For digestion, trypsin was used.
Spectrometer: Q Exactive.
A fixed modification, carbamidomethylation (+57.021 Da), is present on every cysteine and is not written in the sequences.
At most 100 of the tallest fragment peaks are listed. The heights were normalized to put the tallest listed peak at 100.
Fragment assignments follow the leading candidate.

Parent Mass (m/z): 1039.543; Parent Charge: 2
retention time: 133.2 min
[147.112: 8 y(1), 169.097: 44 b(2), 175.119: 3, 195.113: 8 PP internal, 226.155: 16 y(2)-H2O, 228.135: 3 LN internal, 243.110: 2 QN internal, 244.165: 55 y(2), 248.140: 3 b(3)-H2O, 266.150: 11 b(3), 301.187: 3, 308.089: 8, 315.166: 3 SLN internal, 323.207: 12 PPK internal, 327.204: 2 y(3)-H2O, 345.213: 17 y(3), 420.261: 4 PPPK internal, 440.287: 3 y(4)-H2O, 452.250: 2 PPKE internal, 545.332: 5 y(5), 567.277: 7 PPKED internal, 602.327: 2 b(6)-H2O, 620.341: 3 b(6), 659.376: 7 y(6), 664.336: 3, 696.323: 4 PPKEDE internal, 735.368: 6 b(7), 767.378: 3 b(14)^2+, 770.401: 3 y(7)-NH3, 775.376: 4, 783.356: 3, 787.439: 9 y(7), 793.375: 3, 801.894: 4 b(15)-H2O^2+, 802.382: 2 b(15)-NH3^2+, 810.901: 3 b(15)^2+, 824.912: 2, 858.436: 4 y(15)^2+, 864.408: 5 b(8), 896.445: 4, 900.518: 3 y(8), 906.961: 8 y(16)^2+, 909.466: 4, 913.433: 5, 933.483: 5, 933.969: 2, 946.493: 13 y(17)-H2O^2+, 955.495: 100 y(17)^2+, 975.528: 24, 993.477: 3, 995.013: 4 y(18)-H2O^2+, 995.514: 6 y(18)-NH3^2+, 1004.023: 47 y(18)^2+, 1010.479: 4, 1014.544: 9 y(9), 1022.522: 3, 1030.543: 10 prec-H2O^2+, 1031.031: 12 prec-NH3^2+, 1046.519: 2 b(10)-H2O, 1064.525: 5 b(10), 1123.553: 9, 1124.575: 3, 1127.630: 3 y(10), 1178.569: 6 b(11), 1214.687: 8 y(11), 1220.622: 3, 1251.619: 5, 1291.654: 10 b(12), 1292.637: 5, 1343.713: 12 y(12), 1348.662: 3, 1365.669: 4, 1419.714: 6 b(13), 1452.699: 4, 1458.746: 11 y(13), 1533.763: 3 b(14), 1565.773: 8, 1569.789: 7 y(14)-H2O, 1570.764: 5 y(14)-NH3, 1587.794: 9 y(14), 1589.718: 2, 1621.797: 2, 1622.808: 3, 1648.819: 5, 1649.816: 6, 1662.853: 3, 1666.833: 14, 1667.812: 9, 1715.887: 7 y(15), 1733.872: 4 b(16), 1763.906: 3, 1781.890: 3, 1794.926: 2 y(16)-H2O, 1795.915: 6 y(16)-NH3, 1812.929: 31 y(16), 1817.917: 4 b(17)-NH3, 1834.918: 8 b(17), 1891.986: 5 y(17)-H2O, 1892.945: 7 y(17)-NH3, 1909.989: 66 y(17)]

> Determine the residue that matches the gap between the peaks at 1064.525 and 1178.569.
gap=114.044; residue=asparagine (N); residue mass=114.043

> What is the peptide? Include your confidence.
  APPPKEDESLNIQNSLTPK (very strong)